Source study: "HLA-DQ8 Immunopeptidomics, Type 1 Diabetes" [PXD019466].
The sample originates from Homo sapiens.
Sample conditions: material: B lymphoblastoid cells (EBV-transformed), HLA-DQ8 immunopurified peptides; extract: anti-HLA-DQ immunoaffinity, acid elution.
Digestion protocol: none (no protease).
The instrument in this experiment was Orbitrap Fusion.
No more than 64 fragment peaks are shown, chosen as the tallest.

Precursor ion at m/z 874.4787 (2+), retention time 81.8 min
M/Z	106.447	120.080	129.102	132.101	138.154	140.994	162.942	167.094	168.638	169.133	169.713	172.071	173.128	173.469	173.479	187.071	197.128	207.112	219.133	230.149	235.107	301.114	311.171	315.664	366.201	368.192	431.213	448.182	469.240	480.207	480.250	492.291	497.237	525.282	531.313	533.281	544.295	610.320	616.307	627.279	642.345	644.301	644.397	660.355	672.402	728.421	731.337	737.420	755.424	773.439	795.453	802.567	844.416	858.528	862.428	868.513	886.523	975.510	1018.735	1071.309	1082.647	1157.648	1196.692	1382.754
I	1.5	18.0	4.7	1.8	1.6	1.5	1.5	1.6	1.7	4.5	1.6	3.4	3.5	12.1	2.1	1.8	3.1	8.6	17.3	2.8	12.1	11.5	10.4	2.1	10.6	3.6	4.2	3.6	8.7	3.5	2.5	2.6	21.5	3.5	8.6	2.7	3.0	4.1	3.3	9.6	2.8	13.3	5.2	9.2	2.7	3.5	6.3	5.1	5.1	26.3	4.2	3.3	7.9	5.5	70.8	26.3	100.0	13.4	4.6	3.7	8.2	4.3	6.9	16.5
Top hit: TKTTVELLPVNGEFSL
Match confidence: 0.99
Alternative assignments: none in contention
Chemical formula: C79H130N18O26
Precursor mass error: +1.4 ppm
Explained intensity: 80%
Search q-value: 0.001
Measured neutral mass: 1746.943 Da
Residues whose order the peaks leave open: T1-K2, T3-V5, G12-E13
Peaks accounted for:
m/z 120.080: imm(F)
m/z 132.101: y1
m/z 169.133: internal PV-CO
m/z 172.071: internal NG
m/z 187.071: internal GE
m/z 197.128: internal PV
m/z 207.112: internal FS-CO
m/z 219.133: y2
m/z 230.149: b2
m/z 235.107: internal FS
m/z 301.114: internal NGE
m/z 311.171: internal PVN
m/z 366.201: y3
m/z 368.192: internal PVNG
m/z 431.213: internal TTVE
m/z 448.182: internal NGEF
m/z 492.291: b9 2+
m/z 497.237: internal PVNGE
m/z 531.313: b5
m/z 642.345: b6-H2O
m/z 644.301: internal PVNGEF
m/z 660.355: b6
m/z 755.424: b7-H2O
m/z 773.439: b7
m/z 844.416: y8-H2O
m/z 858.528: a8
m/z 862.428: y8
m/z 868.513: b8-H2O
m/z 886.523: b8
m/z 975.510: y9
m/z 1082.647: b10
m/z 1196.692: b11
m/z 1382.754: b13